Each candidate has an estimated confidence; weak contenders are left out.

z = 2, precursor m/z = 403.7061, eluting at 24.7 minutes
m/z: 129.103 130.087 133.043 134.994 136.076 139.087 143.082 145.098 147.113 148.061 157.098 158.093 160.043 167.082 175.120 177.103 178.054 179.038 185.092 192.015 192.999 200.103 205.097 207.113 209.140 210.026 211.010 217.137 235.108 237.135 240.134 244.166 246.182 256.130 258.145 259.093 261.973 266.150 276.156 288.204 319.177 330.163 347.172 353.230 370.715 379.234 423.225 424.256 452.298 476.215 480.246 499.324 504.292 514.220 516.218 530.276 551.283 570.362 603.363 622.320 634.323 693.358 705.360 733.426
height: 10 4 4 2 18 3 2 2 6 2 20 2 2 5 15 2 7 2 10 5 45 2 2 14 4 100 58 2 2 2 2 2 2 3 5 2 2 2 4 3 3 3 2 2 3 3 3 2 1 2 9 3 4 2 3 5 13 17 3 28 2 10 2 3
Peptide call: [+42.0106]-AAAAGFEK [strong, 85%]; else none of these [very weak, 15%]
Chemical formula: C36H55N9O12
Theoretical neutral mass: 805.3970 Da
Error: +0.8 ppm
Bond coverage: 7 of 7
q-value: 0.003
Protein match: Photosystem II CP43 reaction center protein (psbC, P10898)
Residues: 438-445
Taxon: Chlamydomonas reinhardtii
Residues whose order the peaks leave open: none
Peak assignments: 147.113 y1, 276.156 y2, 423.225 y3, 480.246 y4, 551.283 y5, 622.320 y6, 693.358 y7, 185.092 b2, 256.130 b3, 129.103 y1-H2O, 130.087 y1-NH3, 258.145 y2-H2O, 167.082 b2-H2O, 157.098 a2, 200.103 AAG internal, 347.172 AAGF internal

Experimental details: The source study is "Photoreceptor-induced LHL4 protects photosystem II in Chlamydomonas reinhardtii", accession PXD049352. In terms of species, the sample is from Chlamydomonas reinhardtii. Digestion protease: trypsin. Recorded on Orbitrap Exploris 480.